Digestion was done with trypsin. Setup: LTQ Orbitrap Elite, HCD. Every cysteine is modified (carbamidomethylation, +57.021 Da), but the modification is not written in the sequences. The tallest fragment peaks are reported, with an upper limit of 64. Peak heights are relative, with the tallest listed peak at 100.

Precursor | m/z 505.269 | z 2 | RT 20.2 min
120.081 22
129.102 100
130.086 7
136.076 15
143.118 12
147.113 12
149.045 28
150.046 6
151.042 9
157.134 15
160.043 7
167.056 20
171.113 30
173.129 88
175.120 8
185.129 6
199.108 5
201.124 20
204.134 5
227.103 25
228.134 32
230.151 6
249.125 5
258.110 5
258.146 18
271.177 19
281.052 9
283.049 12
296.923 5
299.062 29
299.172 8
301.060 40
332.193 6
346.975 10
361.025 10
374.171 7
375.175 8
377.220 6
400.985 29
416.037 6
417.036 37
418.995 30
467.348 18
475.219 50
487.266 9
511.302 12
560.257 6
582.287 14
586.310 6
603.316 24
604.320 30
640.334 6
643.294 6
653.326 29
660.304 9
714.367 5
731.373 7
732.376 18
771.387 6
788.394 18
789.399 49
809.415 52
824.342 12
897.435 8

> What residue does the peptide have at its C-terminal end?
Lysine, written K.

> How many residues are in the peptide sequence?
10 residues long.

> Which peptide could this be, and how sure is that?
SIGVASYNAK (99%)

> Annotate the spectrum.
* 129.102 = y1-H2O+
* 130.086 = y1-NH3+
* 136.076 = imm Y
* 147.113 = y1+
* 173.129 = a2+
* 201.124 = b2+
* 228.134 = internal GVA
* 230.151 = a3+
* 258.146 = b3+
* 332.193 = y3+
* 582.287 = y5+
* 653.326 = y6+
* 809.415 = y8+

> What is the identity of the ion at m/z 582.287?
The ion y5+ gives the peak at m/z 582.287; it corresponds to the last 5 residues (SYNAK), charge 1+.

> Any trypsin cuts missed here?
Zero.